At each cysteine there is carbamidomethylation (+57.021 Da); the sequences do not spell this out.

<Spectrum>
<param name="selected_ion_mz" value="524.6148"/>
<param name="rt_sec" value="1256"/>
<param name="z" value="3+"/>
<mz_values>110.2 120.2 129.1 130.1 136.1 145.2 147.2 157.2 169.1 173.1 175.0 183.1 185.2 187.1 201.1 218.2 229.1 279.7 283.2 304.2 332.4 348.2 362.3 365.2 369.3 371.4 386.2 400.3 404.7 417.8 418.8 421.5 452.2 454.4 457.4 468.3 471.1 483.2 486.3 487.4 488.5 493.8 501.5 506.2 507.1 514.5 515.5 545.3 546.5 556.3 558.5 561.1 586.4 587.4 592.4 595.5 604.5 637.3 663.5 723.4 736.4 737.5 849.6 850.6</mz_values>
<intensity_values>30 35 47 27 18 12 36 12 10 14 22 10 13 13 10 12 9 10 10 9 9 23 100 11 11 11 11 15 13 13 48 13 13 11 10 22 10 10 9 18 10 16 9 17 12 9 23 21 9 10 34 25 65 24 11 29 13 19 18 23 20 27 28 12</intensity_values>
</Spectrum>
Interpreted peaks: 147.2 -> y1 +K, 218.2 -> y2 +A, 365.2 -> y3 +F, 637.3 -> y6 +NAS, 736.4 -> y7 +V, 849.6 -> y8 +L, 493.8 -> y9++ +H, 400.3 -> b4, 586.4 -> b6 +SV, 723.4 -> b7 +H, 362.3 -> b7++, 418.8 -> b8++ +L, 468.3 -> b9++ +V, 561.1 -> b11++ +NA, 604.5 -> b12++ +S, 129.1 -> y1-H2O, 348.2 -> y3-NH3, 110.2 -> imm(H), 120.2 -> imm(F), 587.4 -> b6 isotope, 850.6 -> y8 isotope
Best candidate: ARGDSVHLVNASFAK
Assignment confidence: confident
PTMs: none
Calculated monoisotopic mass: 1570.8216 Da
Error: +0.6 ppm
Precursor neutral mass: 1570.823 Da

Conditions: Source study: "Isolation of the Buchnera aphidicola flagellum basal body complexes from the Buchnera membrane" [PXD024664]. The sample under study is from Buchnera aphidicola str. APS (Acyrthosiphon pisum). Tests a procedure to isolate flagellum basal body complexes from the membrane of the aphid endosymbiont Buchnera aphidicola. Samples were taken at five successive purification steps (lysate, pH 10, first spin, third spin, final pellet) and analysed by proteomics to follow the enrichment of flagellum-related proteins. Recorded for this sample: strain: APS (symbiont of Acyrthosiphon pisum); material: Buchnera cells isolated from pea aphids; host: Acyrthosiphon pisum line LSR1, 4th instar. The proteins were cleaved with trypsin. Instrument: Orbitrap Fusion. MS2 resolution: low (0.5 m/z tolerance).